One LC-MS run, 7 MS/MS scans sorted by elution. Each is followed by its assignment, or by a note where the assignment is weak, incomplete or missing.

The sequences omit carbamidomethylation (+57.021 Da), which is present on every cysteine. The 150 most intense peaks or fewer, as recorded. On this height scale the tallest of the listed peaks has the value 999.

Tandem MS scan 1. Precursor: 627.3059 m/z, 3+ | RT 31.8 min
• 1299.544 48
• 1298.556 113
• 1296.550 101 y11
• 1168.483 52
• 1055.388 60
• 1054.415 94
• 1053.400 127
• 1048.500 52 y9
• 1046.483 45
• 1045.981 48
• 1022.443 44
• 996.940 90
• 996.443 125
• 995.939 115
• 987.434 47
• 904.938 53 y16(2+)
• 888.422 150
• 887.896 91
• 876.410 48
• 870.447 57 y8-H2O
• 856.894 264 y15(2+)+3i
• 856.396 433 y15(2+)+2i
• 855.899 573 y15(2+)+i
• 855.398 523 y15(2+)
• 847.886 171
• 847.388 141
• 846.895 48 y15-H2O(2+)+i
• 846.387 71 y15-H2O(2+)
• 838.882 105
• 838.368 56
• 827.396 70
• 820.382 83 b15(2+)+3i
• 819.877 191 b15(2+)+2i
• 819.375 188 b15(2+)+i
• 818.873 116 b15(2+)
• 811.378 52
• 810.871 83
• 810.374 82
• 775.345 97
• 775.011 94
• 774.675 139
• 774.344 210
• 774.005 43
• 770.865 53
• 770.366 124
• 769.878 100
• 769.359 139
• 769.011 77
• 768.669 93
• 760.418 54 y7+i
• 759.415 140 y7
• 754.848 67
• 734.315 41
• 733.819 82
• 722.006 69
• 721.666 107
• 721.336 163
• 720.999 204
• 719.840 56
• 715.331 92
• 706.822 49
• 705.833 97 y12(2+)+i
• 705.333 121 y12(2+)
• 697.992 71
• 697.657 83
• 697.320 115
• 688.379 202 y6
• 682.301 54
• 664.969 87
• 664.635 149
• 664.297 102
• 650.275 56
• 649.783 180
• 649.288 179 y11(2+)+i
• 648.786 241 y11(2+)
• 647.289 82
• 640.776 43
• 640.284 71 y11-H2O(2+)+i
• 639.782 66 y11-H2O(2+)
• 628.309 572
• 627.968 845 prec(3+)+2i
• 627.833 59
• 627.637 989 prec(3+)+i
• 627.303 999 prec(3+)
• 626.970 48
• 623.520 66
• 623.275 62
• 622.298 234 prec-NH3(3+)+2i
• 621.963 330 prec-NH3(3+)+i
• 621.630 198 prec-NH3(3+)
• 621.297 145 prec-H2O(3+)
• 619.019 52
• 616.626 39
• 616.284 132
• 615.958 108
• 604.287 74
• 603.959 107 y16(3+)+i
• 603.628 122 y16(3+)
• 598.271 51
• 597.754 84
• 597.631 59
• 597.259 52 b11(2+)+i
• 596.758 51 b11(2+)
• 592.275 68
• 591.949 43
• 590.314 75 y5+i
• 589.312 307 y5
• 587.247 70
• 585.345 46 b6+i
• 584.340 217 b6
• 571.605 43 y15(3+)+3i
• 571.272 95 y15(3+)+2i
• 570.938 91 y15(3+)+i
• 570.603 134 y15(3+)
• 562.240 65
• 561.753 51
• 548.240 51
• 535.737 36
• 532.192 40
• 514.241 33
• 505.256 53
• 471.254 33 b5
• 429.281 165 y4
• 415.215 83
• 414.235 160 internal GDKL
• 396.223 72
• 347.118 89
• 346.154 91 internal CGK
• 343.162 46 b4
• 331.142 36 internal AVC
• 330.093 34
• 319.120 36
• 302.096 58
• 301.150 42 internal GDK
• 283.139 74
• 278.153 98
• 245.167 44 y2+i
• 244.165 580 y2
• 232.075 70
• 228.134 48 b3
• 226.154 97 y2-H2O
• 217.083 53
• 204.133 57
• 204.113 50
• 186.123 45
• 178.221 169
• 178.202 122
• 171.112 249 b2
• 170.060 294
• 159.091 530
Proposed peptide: AVGDKLPECEAVCGKPK + a sodium ion in place of a proton (+21.982 Da) (site open)
Reliability: 0.90
Not ruled out: none
Measured neutral mass: 1878.896 Da

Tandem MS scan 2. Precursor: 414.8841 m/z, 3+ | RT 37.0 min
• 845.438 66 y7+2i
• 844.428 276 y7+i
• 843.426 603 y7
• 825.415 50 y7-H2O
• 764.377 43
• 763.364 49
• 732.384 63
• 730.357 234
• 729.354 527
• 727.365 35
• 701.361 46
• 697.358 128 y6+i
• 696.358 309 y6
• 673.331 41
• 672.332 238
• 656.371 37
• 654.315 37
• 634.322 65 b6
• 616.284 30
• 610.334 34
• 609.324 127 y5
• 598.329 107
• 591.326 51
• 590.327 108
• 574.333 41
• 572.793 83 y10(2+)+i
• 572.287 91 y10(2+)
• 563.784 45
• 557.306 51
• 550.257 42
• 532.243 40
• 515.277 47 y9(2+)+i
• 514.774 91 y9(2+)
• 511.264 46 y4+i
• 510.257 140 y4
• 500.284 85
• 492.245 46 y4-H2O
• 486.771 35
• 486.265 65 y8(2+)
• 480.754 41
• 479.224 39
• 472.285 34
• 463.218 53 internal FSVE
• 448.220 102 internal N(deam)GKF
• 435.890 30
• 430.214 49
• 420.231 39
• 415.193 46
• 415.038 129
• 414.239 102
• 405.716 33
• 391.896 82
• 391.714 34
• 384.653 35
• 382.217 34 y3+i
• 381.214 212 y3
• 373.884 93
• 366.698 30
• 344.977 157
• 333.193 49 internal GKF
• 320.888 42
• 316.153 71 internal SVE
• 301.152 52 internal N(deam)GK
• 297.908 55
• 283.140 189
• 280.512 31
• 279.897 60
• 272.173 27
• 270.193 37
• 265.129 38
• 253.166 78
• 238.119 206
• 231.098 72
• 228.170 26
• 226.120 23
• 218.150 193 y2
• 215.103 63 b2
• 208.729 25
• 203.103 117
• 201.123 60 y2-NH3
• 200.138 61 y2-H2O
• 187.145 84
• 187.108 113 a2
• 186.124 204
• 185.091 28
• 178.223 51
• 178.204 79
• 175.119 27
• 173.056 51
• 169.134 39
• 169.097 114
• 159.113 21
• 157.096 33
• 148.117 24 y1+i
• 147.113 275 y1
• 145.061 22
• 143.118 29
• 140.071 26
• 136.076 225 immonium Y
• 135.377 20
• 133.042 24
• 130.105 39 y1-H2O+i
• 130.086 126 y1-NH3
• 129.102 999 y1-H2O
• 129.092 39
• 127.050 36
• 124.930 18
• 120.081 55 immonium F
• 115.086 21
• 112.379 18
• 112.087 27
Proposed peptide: VN(deam)GKFSVEYAK
Reliability: 0.99
Not ruled out: none
Measured neutral mass: 1241.630 Da
Order taken from the database: none

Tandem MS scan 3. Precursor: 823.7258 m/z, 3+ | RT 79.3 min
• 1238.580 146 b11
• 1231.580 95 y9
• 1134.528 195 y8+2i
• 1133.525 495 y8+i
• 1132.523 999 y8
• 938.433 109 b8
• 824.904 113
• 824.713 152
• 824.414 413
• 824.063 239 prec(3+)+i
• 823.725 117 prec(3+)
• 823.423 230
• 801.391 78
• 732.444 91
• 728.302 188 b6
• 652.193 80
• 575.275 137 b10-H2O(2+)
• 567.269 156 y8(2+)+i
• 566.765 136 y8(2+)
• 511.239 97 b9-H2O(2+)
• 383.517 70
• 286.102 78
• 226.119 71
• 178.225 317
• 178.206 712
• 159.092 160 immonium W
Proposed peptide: CVQKDN(-nh3)PLTQAVPECQRWEK
Reliability: 0.20
Not ruled out: CVQ(-nh3)KDNPLTQAVPECQRWEK - 0.15
Positional isomers that this scan does not fully resolve.
Measured neutral mass: 2468.156 Da

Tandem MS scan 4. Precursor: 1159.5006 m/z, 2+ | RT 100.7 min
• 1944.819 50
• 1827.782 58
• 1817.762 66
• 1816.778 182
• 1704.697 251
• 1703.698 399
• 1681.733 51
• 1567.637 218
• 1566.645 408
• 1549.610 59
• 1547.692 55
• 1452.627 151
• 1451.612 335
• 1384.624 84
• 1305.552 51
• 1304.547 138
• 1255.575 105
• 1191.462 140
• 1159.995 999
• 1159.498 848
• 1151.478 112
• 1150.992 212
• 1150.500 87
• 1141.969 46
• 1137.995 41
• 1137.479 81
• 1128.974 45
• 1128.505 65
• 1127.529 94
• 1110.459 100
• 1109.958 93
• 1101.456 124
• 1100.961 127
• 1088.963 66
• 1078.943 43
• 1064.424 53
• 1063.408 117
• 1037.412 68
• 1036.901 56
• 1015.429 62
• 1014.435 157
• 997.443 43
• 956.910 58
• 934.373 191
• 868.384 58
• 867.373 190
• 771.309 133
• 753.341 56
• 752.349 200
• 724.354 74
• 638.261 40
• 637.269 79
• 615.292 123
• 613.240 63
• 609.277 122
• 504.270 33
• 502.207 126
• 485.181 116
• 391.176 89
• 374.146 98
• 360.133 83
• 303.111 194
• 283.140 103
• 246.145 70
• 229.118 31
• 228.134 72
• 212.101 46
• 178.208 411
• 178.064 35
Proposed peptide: no peptide assigned
Measured neutral mass: 2316.987 Da

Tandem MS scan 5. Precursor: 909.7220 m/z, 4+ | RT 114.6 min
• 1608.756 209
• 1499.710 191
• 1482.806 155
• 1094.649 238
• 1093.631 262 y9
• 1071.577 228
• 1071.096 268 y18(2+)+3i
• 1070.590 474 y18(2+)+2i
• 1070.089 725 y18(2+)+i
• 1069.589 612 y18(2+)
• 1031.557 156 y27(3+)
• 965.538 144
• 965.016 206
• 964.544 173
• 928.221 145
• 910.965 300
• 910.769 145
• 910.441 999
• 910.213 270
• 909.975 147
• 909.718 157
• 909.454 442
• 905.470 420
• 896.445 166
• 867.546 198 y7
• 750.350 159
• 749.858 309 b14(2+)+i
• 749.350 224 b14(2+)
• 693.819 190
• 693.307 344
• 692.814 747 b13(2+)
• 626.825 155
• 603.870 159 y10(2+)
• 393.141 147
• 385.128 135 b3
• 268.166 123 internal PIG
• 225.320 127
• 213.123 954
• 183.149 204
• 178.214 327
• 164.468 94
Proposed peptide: SCHTGLGRSAGWNIPIGLLYCDLPEPRKPLEK isolated at M+1
Reliability: 0.60
Not ruled out: none
Measured neutral mass: 3634.859 Da (M+1 peak)

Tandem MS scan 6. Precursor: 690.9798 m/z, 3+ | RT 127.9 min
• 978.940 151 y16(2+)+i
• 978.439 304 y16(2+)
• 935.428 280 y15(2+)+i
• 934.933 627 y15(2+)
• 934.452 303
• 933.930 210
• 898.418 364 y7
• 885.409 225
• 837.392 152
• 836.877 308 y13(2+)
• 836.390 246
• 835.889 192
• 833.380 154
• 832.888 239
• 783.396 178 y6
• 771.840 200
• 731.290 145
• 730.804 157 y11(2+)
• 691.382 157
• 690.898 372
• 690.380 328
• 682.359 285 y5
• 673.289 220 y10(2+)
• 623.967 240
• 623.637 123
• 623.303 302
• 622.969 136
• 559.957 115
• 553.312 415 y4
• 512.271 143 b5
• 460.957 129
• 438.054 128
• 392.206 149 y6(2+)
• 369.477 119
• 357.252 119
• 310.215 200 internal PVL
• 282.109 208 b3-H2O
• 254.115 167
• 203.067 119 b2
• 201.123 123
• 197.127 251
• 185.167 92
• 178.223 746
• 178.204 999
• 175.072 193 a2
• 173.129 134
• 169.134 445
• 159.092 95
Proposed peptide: DSPVLVDFFEDTESYRK with an aluminium ion in place of three protons (+23.958 Da) (unlocalised)
Reliability: 0.90
Not ruled out: none
Protein's organism: Macaca mulatta
Measured neutral mass: 2069.918 Da

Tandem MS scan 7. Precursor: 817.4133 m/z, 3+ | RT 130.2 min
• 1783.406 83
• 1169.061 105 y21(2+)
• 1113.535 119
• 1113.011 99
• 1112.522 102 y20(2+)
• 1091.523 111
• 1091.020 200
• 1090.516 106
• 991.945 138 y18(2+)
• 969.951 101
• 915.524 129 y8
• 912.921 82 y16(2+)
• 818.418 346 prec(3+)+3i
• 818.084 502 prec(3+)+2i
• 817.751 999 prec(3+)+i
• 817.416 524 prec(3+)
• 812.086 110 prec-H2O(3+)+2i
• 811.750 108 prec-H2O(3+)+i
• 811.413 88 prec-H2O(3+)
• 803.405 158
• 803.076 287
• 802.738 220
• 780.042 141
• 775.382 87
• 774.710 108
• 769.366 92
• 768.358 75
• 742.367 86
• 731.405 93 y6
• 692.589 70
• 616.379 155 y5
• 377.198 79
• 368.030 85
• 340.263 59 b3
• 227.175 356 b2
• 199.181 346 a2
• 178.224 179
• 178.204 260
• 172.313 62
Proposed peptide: ILLQGTPVAQMTEDAIDAERLK plus a calcium ion in place of two protons (+37.947 Da), site not determined
Reliability: 0.40
Not ruled out: none
Measured neutral mass: 2449.218 Da

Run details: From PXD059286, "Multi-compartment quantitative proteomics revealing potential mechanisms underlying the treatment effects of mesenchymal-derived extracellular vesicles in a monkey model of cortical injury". Material from Macaca mulatta was analysed. Enzymatic digestion was performed using trypsin. Instrument and fragmentation method: Orbitrap Fusion Lumos, HCD.